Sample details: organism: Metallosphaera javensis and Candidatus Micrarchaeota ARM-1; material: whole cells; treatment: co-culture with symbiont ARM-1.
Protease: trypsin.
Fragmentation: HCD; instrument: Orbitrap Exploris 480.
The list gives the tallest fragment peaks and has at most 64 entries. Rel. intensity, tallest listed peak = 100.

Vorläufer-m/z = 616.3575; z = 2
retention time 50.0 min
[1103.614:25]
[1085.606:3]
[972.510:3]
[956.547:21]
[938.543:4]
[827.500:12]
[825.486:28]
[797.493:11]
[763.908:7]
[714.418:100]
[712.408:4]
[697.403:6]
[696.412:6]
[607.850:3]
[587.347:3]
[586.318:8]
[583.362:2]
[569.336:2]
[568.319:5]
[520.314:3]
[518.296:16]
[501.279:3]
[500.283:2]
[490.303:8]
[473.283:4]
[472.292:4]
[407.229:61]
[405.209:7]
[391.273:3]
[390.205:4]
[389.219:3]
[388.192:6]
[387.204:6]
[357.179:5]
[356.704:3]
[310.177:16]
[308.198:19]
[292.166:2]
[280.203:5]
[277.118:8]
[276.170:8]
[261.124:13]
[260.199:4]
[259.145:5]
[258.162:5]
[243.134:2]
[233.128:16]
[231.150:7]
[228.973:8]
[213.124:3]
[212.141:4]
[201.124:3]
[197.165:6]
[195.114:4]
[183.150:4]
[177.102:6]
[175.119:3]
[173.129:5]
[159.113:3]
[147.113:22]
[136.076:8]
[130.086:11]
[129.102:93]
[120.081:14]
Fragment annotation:
m/z 120.081: Imm-F
m/z 129.102: y1-H2O
m/z 130.086: y1-NH3
m/z 136.076: Imm-Y
m/z 147.113: y1
m/z 195.114: PP internal
m/z 233.128: PY-CO internal
m/z 243.134: EL internal
m/z 258.162: b2-H2O
m/z 259.145: b2-NH3
m/z 261.124: PY internal
m/z 276.170: b2
m/z 277.118: FE internal
m/z 292.166: y2-H2O
m/z 308.198: LPP internal
m/z 310.177: y2
m/z 356.704: b6++
m/z 387.204: b3-H2O
m/z 388.192: b3-NH3
m/z 389.219: y3-H2O
m/z 390.205: y3-NH3
m/z 405.209: b3
m/z 407.229: y3
m/z 490.303: a4
m/z 500.283: b4-H2O
m/z 518.296: b4
m/z 520.314: y4
m/z 607.850: precursor-NH3++
m/z 712.408: b6
m/z 714.418: y6
m/z 797.493: a7
m/z 825.486: b7
m/z 827.500: y7
m/z 938.543: y8-H2O
m/z 956.547: y8
m/z 1085.606: b9
m/z 1103.614: y9
Best candidate: KFELPPLPYK
Assignment confidence: confident, 99%
Error: -0.6 ppm | Backbone bonds with an ion: 8 of 9 | Observed mass: 1230.700 Da